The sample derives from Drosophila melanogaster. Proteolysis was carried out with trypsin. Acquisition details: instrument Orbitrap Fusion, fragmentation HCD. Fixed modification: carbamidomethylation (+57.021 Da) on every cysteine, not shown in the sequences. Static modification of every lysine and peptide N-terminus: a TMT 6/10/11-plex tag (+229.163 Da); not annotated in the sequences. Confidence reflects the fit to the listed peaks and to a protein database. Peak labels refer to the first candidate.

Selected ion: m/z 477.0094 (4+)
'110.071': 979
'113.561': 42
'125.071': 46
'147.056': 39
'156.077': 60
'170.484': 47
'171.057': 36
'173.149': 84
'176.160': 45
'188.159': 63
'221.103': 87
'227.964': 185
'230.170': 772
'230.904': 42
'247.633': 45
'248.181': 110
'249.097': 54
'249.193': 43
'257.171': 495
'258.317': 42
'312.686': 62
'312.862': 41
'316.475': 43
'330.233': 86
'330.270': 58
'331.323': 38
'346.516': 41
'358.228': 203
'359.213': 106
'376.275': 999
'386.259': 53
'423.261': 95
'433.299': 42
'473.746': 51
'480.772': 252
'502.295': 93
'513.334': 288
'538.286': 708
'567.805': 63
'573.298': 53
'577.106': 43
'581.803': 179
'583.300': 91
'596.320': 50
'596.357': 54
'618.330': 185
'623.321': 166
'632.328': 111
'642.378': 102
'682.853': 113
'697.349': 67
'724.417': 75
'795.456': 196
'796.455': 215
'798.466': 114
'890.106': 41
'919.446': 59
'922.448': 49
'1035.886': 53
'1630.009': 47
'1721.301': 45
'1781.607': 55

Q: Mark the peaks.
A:
376.275,y1 +K
513.334,y2 +H
257.171,y2^2
642.378,y3 +E
359.213,b1 +E
423.261,b3^2 +KE
480.772,b4^2 +D
538.286,b5^2 +D
581.803,b6^2 +S
632.328,b7^2 +T
312.686,y3-H2O^2
623.321,b7-H2O^2
110.071,imm. H
230.170,cleaved tag

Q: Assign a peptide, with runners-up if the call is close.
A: EKEDDSTEHK
Estimated probability: 0.99
Other contenders: none